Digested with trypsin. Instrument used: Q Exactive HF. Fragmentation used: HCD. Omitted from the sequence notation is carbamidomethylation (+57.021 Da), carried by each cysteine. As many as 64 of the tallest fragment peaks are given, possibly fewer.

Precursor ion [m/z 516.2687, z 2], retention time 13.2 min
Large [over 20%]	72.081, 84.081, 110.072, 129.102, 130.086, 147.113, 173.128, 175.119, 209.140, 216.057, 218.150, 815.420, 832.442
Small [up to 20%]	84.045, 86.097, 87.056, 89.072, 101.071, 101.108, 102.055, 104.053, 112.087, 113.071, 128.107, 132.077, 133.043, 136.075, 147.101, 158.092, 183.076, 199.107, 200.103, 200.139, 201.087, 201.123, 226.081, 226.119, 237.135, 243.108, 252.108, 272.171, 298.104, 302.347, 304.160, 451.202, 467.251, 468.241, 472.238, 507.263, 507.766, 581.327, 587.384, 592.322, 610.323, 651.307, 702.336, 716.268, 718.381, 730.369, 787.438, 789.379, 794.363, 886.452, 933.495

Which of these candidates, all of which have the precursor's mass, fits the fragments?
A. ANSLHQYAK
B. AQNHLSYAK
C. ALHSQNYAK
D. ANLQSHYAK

AQNHLSYAK, listed as B.

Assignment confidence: 0.99
Annotated peaks: Imm-Q-NH3 84.045, Imm-K-NH3 84.081, Imm-L/I 86.097, Imm-N 87.056, Imm-Q 101.071, Imm-K 101.108, Imm-H 110.072, y1-H2O 129.102, y1-NH3 130.086, Imm-Y 136.075, y1 147.113, b2-NH3 183.076, b2 200.103, y2-H2O 200.139, y2-NH3 201.123, y2 218.150, b4 451.202, y4 468.241, y8-NH3^2+ 472.238, precursor-H2O^2+ 507.263, precursor-H2O^2+ isotope 507.766, y5 581.327, y6 718.381, y7 832.442